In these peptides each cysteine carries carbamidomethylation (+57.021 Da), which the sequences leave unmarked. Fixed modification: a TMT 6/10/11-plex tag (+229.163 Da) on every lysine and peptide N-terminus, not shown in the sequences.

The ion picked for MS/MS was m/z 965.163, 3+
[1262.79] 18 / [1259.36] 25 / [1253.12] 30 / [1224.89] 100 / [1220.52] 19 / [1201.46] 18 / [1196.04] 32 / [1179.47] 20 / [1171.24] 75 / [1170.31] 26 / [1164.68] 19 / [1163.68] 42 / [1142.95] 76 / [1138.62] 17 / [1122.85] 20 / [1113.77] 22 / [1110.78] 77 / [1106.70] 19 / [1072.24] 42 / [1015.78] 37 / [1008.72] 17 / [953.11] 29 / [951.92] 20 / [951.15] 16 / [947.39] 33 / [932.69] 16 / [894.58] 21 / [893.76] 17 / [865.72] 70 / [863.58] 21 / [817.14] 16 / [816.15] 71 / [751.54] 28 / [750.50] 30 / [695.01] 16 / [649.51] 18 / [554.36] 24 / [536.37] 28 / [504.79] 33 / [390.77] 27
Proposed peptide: AYWQVHMDQLEVGNELTLCK with an M+1 precursor [very likely, 85%]
Modifications: only the fixed ones
Share of listed intensity explained: 43%
Backbone bonds with an ion: 11 of 19
Residues whose order the peaks leave open: A1-V5, H6-Q9, L10-E11
Fragment annotation: y2 at 536.37 | y3 at 649.51 | y4 at 750.50 | y5 at 863.58 | y7 at 1106.70 | y8 at 1163.68 | y9 at 1262.79 | y15++ at 1008.72 | b9++ at 695.01 | b11++ at 816.15 | b12++ at 865.72 | b14++ at 951.15 | b15++ at 1015.78 | b16++ at 1072.24 | b17++ at 1122.85 | b18++ at 1179.47 | b19++ at 1259.36 | b18-H2O++ at 1170.31 | y8 M+1 at 1164.68

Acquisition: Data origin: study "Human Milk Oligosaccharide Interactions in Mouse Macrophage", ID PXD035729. The sample originates from Mus musculus. The sample: strain: RAW 264.7; material: macrophage cells; extract: streptavidin enrichment of probe-crosslinked proteins. Protein cleavage by trypsin. The technique used to fragment the peptides was CID. Fragment m/z values are accurate only to about 0.5.